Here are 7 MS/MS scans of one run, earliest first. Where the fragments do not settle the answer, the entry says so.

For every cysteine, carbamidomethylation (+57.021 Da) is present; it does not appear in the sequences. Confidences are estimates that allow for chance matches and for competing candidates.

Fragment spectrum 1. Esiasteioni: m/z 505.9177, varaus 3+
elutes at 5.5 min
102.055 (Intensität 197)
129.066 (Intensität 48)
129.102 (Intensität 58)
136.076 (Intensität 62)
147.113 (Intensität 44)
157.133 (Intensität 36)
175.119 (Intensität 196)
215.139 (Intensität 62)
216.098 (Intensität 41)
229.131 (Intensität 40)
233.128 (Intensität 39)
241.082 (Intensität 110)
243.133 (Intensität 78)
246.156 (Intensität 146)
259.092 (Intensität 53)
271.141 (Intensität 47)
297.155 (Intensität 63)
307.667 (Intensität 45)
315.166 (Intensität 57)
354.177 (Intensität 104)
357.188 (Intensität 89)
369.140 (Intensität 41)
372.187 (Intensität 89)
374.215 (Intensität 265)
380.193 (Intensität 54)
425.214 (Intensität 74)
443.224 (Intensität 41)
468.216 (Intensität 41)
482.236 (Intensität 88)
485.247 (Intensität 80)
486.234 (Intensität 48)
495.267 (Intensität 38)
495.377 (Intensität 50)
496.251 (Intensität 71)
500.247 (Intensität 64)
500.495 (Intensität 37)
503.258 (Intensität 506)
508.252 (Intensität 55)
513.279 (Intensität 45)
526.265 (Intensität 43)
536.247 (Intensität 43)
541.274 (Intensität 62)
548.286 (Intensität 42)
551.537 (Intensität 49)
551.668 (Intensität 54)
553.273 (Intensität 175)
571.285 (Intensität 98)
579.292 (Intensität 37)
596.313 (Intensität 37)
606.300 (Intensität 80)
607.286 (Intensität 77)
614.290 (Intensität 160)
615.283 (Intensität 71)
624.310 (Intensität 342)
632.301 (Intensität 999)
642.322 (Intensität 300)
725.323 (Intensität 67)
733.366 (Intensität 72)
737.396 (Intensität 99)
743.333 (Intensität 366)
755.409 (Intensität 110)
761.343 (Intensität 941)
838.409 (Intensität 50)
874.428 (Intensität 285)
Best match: EK[GG]QAALEEEQAR
Match probability: 99%
Protein: Phosphatidylinositol-binding clathrin assembly protein (Picalm, Q7M6Y3)
What each peak is:
632.301  y5
761.343  y6
503.258  y4
743.333  y6-18
624.310  b5-18
642.322  b5
874.428  y7
374.215  y3
102.055  a1
175.119  y1
553.273  b4-18
614.290  y5-18
246.156  y2
755.409  b6
241.082  int. EE-18
354.177  b2-18
737.396  b6-18
571.285  b4
372.187  b2
357.188  y3-17
482.236  b3-18
485.247  y4-18
243.133  int. LE
500.247  b3
215.139  int. LE-28
259.092  int. EE
486.234  y4-17
271.141  int. QAA
513.279  int. K[GG]QAA
229.131  y2-17

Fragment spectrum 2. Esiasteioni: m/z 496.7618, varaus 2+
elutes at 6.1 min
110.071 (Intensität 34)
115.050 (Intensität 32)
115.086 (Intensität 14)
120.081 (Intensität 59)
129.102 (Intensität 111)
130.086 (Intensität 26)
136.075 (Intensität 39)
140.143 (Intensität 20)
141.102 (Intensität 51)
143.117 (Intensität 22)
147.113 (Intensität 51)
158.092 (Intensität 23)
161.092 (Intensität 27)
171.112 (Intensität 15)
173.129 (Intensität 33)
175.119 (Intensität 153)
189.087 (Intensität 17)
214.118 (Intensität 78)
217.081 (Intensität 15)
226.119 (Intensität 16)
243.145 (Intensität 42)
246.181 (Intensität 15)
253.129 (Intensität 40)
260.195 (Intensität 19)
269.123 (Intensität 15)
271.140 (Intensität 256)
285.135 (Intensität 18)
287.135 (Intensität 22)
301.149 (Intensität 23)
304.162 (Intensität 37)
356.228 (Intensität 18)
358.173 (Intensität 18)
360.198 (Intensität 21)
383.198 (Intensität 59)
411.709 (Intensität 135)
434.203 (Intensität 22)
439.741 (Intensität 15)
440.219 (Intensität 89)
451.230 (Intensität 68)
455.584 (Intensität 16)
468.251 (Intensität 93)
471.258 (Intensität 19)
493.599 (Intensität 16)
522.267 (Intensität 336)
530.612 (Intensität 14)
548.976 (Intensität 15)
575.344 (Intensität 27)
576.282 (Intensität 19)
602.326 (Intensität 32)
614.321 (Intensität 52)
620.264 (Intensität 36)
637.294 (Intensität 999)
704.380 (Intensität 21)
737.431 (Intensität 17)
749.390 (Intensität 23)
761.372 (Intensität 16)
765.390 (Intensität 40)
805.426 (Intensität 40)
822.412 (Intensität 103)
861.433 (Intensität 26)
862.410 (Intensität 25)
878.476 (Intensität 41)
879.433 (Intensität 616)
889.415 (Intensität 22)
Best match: IK[GG]DAFER
Match probability: 99%
Protein: 6-phosphogluconate dehydrogenase, decarboxylating (Pgd, Q9DCD0)
What each peak is:
637.294  y5
879.433  y6
522.267  y4
175.119  y1
440.219  y6^2
451.230  y3
120.081  Imm-F
304.162  y2
620.264  y5-17
862.410  y6-17
158.092  y1-17
434.203  y3-17
287.135  y2-17
471.258  b3
356.228  b2
358.173  int. K[GG]D

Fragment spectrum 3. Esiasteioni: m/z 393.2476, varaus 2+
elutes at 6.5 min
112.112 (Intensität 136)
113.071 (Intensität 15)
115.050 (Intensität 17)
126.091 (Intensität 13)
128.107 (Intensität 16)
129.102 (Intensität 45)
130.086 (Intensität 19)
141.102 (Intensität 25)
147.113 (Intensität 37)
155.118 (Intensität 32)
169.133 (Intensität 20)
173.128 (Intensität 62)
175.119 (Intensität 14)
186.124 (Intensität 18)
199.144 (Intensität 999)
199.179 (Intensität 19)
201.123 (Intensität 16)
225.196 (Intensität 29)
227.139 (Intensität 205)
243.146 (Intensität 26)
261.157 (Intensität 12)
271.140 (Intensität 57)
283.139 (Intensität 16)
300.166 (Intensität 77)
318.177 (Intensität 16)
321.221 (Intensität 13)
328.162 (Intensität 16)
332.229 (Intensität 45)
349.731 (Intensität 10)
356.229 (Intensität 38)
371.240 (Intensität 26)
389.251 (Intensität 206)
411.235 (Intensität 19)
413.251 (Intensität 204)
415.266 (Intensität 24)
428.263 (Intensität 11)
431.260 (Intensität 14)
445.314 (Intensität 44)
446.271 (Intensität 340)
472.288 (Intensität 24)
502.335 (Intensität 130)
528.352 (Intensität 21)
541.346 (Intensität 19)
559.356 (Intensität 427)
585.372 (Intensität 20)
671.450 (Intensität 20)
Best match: LSLSPLR
Match probability: 40%
Next best: SLLSLPR (prob. 20%); none of these (prob. 40%)
What each peak is (top candidate):
173.128  a2
472.288  y4
585.372  y5
201.123  b2
175.119  y1

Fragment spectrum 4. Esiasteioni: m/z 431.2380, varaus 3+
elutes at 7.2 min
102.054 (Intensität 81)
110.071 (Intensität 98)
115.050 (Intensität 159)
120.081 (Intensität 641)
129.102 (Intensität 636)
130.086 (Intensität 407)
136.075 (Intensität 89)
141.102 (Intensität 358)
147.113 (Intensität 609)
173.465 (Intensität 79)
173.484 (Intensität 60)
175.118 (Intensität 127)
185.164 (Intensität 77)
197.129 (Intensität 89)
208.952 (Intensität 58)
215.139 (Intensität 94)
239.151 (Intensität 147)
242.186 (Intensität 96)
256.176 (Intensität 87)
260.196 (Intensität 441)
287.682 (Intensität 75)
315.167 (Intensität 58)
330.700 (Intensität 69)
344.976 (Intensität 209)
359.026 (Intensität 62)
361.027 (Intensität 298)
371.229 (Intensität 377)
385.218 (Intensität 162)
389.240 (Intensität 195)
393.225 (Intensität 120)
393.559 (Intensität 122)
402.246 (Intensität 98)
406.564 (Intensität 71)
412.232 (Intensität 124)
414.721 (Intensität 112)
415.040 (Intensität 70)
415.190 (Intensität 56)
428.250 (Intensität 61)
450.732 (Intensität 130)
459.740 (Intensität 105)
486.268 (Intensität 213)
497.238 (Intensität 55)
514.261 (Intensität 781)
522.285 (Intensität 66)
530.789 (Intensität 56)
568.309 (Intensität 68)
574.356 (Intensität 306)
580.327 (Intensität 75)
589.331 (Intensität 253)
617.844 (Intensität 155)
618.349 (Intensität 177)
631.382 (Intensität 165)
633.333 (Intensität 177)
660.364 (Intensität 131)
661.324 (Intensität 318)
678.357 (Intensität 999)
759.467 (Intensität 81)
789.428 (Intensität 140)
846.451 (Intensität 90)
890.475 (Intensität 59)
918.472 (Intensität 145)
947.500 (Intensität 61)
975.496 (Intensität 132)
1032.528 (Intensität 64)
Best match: VREEFK[GG]ELK
Match probability: 99%
Protein: Prelamin-A/C (Lmna, P48678)
What each peak is:
514.261  b4
120.081  b2-17^2
129.102  y1-18
147.113  y1
260.196  y2
130.086  y1-17
371.229  y3-18
661.324  b5
486.268  a4
389.240  y3
633.333  a5
631.382  y4
385.218  b3
239.151  b2-17
242.186  y2-18
256.176  b2
102.054  Imm-E
415.190  int. REE
497.238  b4-17

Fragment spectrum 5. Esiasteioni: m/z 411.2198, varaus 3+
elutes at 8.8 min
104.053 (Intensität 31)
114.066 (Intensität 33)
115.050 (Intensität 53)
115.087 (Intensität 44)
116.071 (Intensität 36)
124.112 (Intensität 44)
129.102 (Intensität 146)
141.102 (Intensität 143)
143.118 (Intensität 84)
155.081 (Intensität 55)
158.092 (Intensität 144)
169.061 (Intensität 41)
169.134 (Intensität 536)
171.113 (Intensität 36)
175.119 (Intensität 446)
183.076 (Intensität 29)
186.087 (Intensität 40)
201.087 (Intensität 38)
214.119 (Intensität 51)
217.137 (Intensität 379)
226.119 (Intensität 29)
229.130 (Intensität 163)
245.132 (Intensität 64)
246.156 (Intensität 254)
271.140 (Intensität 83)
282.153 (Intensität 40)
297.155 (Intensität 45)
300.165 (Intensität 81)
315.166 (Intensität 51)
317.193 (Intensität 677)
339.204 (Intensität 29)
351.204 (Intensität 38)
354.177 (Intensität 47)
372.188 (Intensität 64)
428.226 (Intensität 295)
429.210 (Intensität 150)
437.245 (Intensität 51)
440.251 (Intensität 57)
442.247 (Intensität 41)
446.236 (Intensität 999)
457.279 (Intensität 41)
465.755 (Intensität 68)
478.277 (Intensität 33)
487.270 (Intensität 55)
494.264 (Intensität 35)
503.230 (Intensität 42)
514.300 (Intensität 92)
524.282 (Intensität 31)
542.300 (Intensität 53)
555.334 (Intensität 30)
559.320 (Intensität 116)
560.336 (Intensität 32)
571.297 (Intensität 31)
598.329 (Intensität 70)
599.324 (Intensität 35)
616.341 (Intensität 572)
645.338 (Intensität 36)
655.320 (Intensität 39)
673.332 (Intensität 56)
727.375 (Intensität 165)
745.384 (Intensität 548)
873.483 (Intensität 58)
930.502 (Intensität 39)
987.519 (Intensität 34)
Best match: LMK[GG]EGLEAAR
Match probability: 99%
Protein: Betaine--homocysteine S-methyltransferase 1 (Bhmt, O35490)
What each peak is:
446.236  y4
317.193  y3
616.341  y6
745.384  y7
175.119  y1
217.137  a2
428.226  y4-18
246.156  y2
727.375  y7-18
229.130  y2-17
429.210  y4-17
158.092  y1-17
559.320  y5
143.118  int. GL-28
300.165  y3-17
598.329  y6-18
372.188  int. K[GG]E
245.132  b2
673.332  b5
487.270  b3
354.177  int. K[GG]E-18
503.230  int. MK[GG]E
655.320  b5-18
201.087  int. EA
171.113  int. GL
645.338  a5
494.264  y8^2
987.519  y8
104.053  Imm-M
183.076  int. EA-18

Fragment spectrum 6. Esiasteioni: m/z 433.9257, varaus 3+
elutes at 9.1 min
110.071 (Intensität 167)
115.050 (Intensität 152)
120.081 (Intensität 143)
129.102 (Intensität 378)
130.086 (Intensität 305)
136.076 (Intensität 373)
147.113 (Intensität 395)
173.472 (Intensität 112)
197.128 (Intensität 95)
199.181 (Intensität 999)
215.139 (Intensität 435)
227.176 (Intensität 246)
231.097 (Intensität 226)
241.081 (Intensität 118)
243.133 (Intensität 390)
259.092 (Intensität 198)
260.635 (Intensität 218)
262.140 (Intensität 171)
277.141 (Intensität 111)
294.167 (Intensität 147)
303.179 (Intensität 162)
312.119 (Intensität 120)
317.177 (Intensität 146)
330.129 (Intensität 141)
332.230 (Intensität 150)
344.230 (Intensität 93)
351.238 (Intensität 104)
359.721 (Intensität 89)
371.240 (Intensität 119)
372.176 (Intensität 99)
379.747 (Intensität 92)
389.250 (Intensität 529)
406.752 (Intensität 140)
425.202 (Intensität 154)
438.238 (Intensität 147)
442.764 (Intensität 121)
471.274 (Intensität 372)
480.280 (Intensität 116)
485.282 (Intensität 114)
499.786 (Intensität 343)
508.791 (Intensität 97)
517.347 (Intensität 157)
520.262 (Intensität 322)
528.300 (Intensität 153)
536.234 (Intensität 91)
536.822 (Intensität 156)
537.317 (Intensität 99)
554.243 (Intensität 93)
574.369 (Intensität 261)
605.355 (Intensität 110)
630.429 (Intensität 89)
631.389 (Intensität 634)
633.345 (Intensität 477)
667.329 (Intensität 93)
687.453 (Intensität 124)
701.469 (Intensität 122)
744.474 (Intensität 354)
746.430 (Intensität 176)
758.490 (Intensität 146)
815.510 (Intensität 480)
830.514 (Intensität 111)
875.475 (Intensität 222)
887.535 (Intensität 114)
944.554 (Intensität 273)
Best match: LLDQEAKLK[GG]K
Match probability: 98%
Protein: Golgin subfamily A member 4 (Golga4, Q91VW5)
What each peak is:
199.181  a2
389.250  y2
147.113  y1
129.102  y1-18
471.274  y7-17^2
130.086  y1-17
227.176  b2
528.300  y8-18^2
406.752  y6-18^2
701.469  y5
371.240  y2-18
830.514  y6
351.238  y5^2
630.429  y4

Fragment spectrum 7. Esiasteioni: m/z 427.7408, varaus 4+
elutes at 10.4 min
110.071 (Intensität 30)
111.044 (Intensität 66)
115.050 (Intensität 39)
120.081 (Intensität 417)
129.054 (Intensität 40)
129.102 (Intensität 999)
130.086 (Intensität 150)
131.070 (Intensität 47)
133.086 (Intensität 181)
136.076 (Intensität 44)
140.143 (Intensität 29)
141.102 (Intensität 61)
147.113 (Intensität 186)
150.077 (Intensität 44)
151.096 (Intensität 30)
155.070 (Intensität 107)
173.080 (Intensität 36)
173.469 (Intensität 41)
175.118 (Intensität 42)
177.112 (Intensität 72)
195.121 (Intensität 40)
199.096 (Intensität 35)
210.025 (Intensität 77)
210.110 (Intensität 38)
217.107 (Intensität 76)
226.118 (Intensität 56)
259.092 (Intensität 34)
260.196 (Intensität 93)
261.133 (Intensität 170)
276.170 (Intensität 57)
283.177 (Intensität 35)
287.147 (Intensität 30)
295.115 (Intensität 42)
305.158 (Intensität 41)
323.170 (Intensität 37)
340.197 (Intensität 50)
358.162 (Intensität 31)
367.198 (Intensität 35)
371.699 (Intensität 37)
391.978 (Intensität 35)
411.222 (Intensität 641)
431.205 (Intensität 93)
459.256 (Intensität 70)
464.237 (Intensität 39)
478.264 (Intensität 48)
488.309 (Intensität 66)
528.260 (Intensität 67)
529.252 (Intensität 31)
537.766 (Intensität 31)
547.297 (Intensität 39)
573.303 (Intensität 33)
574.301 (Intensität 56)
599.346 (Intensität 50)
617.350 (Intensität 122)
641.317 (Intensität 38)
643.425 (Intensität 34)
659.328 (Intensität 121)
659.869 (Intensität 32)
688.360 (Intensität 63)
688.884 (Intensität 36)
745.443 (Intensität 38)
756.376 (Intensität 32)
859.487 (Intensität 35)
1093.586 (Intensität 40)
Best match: FKPK[GG]SFNKEEVLK
Match probability: 60%
Next best: FK[GG]PKSFNKEEVLK (prob. 40%)
Protein: T-cell-specific guanine nucleotide triphosphate-binding protein 1 (Tgtp1, Q62293)
What each peak is (top candidate):
129.102  y1-18
120.081  Imm-F
147.113  y1
130.086  y1-17
617.350  y5
260.196  y2
488.309  y4
276.170  b2
574.301  int. PK[GG]SF
478.264  y11^3
1093.586  y9
547.297  y9^2
745.443  y6
859.487  y7
358.162  int. EEV

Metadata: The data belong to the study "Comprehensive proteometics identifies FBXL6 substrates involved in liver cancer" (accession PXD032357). The specimen is from Mus musculus. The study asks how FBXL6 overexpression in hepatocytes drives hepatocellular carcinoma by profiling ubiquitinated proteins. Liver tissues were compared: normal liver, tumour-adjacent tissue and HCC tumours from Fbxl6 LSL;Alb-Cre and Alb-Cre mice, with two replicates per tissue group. Experimental condition: material: liver tissue; health: hepatocellular carcinoma. Enzymatic digestion was performed using trypsin. Fragment spectra were generated by HCD and measured on Orbitrap Fusion.